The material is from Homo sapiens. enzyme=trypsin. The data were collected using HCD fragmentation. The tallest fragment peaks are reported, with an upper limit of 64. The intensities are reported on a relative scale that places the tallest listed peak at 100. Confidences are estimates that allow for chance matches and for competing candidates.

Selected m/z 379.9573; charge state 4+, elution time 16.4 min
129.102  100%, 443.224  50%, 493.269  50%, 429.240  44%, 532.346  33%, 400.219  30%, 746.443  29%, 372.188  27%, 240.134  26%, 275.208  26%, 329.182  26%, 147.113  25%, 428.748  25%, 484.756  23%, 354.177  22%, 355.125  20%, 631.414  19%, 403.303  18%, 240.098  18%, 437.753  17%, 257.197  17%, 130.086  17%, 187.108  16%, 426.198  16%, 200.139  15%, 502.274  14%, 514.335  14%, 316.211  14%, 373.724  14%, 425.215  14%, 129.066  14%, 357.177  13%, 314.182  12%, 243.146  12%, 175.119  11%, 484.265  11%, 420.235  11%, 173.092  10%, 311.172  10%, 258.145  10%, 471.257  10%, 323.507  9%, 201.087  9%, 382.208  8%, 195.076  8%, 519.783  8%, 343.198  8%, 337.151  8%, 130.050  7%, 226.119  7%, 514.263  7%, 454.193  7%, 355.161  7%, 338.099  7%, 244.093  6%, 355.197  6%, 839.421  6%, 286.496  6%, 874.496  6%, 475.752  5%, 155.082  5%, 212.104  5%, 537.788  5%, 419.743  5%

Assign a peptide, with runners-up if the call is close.
1. [+43.0058]-AKEAAEQDVEKKK [0.90]

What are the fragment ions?
- 129.10: y1-H2O
- 130.09: y1-NH3
- 147.11: y1
- 173.09: internal EA-CO
- 201.09: internal EA
- 226.12: b2-NH3
- 240.13: internal KE-H2O
- 243.15: b2
- 244.09: internal QD
- 257.20: y2-H2O
- 258.15: internal KE
- 275.21: y2
- 311.17: internal KEA-H2O
- 316.21: y5^2
- 329.18: internal KEA
- 354.18: b3-H2O
- 355.16: b3-NH3
- 372.19: b3
- 373.72: y6^2
- 400.22: internal KEAA
- 403.30: y3
- 425.22: b4-H2O
- 426.20: b4-NH3
- 428.75: y7-H2O^2
- 429.24: y7-NH3^2
- 437.75: y7^2
- 443.22: b4
- 493.27: y8-H2O^2
- 502.27: y8^2
- 514.26: b5
- 514.34: y4-H2O
- 532.35: y4
- 537.79: y9^2
- 631.41: y5
- 746.44: y6
- 874.50: y7

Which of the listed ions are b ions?
b2, b3, b4 and b5.